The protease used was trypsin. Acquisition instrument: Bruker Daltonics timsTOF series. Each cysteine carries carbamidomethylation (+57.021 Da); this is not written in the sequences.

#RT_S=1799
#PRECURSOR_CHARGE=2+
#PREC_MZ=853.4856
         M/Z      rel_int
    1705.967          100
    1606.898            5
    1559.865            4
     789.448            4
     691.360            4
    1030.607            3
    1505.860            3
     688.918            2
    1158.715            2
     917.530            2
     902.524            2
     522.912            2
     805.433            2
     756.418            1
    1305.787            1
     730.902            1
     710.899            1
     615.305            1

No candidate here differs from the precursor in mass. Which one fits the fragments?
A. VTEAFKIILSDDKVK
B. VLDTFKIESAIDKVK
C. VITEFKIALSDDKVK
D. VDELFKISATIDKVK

(A)

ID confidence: firm, 99%
What each peak is:
691.360  y6
917.530  y8
1030.607  y9
1158.715  y10
1305.787  y11
688.918  y12²⁺
1505.860  y13
1606.898  y14
789.448  b7
902.524  b8
730.902  b13²⁺
1559.865  b14
1705.967  prec